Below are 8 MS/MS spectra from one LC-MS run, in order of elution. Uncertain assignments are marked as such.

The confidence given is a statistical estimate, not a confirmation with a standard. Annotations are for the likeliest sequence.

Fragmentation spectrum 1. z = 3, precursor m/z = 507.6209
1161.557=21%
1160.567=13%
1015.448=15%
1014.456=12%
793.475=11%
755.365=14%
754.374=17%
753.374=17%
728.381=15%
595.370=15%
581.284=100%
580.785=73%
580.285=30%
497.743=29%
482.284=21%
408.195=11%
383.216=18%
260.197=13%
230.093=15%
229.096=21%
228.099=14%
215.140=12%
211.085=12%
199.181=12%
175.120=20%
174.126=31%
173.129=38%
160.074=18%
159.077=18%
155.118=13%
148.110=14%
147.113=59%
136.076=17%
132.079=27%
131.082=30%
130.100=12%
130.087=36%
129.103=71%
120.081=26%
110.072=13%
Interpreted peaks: 110.072 [imm H] | 175.120 [y1] | 383.216 [y3] | 482.284 [y4] | 595.370 [y5] | 728.381 [b6] | 793.475 [y7]
First choice: KLLEEDPTLVHAR
Match confidence: 0.90
Next best: none found
Bonds covered: 5 of 12

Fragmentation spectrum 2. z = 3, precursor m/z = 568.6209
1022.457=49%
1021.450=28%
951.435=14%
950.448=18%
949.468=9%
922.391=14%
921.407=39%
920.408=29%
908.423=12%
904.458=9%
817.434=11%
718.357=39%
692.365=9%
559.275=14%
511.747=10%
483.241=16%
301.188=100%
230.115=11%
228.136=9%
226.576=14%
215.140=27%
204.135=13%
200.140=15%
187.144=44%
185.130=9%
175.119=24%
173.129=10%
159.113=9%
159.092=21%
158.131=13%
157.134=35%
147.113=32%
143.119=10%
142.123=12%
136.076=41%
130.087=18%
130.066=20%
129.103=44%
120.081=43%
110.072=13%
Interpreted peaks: 129.103 [y1-18] | 130.087 [y1-17] | 147.113 [y1] | 159.092 [imm W] | 204.135 [y2] | 301.188 [y3] | 718.357 [y7] | 817.434 [y8] | 904.458 [y9]
First choice: EKNWELSVGC(+57.02)SIPGK
Match confidence: 0.90
Next best: none found
Bonds covered: 6 of 14

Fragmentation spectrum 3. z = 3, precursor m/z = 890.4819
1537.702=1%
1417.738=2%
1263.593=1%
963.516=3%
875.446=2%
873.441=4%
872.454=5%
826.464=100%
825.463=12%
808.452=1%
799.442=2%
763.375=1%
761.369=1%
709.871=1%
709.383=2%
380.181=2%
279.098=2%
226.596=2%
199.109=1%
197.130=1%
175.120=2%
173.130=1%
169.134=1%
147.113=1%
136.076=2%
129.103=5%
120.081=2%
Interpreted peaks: 129.103 [y1-18] | 147.113 [y1] | 169.134 [a2] | 197.130 [b2] | 709.383 [y14^2] | 963.516 [y9] | 1417.738 [y14]
First choice: VPTVDGEVDLKVPAGTQPSTTLVM(+15.99)AK
Match confidence: 0.60
Next best: none found

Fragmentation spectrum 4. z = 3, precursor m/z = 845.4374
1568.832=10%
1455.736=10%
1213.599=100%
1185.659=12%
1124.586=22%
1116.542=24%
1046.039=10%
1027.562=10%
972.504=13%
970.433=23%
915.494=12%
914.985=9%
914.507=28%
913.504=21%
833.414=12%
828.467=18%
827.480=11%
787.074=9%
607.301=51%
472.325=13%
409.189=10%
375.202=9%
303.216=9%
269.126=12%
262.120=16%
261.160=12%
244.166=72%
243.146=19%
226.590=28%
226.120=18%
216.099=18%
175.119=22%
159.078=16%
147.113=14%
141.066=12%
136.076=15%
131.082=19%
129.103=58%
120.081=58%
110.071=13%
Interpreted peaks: 120.081 [imm F] | 129.103 [y1-18] | 131.082 [a2] | 141.066 [b2-18] | 147.113 [y1] | 159.078 [b2] | 216.099 [internal-SQ] | 243.146 [internal-NK] | 244.166 [y2] | 261.160 [internal-FI] | 262.120 [internal-FN] | 269.126 [b3-18] | 375.202 [internal-NFI] | 409.189 [internal-FNF] | 607.301 [y10^2] | 833.414 [y7] | 914.985 [y15^2] | 915.494 [y15^2 M+1] | 1116.542 [y9] | 1124.586 [y19^2] | 1213.599 [y10] | 1455.736 [y12] | 1568.832 [y13]
First choice: ASQGTFNFILNKPPWMVETEPK
Match confidence: 0.90
Next best: none found
Bonds covered: 10 of 21

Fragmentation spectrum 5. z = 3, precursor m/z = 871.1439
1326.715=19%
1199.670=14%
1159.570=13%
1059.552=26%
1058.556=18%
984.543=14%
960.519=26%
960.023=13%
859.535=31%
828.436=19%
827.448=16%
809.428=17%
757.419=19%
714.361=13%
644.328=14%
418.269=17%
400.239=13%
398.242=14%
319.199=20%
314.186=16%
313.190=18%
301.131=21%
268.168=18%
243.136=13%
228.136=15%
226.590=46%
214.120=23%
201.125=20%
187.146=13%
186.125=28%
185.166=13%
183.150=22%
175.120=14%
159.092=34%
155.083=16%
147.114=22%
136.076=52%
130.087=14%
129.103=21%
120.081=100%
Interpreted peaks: 129.103 [y1-18] | 130.087 [y1-17] | 147.114 [y1] | 159.092 [imm W] | 186.125 [a2] | 201.125 [y2-17] | 214.120 [b2] | 313.190 [b3] | 319.199 [y3] | 418.269 [y4] | 714.361 [b6] | 809.428 [b7-18] | 827.448 [b7] | 859.535 [y9] | 984.543 [y19-17^2]
First choice: NVVQWSLPSLLEEQEGATLVVTAK
Match confidence: 0.90
Next best: none found
Bonds covered: 8 of 23

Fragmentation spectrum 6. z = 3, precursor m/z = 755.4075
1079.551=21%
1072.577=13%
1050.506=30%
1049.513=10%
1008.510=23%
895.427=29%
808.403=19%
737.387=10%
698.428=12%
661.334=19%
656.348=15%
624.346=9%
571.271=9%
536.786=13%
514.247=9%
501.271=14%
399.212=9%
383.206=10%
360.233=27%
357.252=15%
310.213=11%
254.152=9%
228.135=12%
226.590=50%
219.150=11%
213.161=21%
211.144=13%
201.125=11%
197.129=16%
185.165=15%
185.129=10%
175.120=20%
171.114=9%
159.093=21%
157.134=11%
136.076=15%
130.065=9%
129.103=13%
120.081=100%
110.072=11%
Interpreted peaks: 120.081 [imm F] | 157.134 [internal-AL-28] | 171.114 [b2] | 175.120 [y1] | 185.129 [internal-AL] | 185.165 [internal-LV-28] | 201.125 [internal-LS] | 213.161 [internal-LV] | 228.135 [internal-VQ] | 254.152 [b3-18] | 360.233 [y3] | 661.334 [b6] | 737.387 [y14-17^2] | 808.403 [y7] | 895.427 [y8] | 1008.510 [y9] | 1072.577 [b10] | 1079.551 [y10]
First choice: IGTLM(+15.99)ELVQALALSFADDGKR
Match confidence: 0.90
Next best: none found
Bonds covered: 9 of 20

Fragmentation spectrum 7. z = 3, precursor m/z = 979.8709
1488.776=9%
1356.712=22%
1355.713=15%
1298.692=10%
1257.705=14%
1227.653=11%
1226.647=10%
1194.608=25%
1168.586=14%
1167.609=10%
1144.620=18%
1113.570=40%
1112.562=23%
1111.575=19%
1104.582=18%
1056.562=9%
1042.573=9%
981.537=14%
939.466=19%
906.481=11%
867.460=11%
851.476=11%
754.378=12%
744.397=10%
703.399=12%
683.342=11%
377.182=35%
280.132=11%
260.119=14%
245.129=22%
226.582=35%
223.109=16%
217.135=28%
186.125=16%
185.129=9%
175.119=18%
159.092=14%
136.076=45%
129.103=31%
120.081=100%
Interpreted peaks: 120.081 [imm F] | 136.076 [imm Y] | 223.109 [y2] | 683.342 [y7] | 754.378 [y8] | 867.460 [y9] | 1144.620 [b11] | 1257.705 [b12]
First choice: LVGLAHFSVGYIFTYAAFLIASTSGKFG
Match confidence: 0.90
Next best: none found
Bonds covered: 6 of 27

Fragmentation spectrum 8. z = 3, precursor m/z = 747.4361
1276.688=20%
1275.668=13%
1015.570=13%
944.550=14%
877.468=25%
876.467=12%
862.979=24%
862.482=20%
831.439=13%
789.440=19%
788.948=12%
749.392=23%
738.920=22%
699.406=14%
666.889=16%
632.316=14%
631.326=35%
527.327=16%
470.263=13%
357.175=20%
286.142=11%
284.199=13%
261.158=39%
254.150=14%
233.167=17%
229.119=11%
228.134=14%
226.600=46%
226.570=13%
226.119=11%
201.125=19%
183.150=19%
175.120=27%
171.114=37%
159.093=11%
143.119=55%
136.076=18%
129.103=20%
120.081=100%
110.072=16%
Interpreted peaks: 129.103 [y1-18] | 143.119 [a2] | 171.114 [b2] | 254.150 [b3-18] | 261.158 [y2] | 286.142 [internal-GDL] | 527.327 [b6] | 699.406 [y6-17] | 876.467 [y7]
First choice: AVTAALLNLVGDLIC(+57.02)QLTINK
Match confidence: 0.60
Next best: none found

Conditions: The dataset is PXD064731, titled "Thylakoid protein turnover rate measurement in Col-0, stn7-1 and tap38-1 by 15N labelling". Sample organism: Arabidopsis thaliana. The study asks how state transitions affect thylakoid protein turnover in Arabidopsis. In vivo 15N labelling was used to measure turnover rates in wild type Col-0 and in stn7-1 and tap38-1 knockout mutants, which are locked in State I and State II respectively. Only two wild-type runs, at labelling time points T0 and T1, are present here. Thylakoid proteins reduced (TCEP), alkylated (iodoacetamide), trypsin in-solution digest, C18 desalting; nano-LC (Ultimate 3000, PepMap C18) on Orbitrap Exploris 240 with a long acetonitrile gradient; 15N metabolic labelling for turnover. Sample conditions: strain: Col-0; genotype: wild type; treatment: 15N metabolic labelling. The sample was digested using trypsin. Note that the data were acquired on Orbitrap Exploris 240 with HCD fragmentation.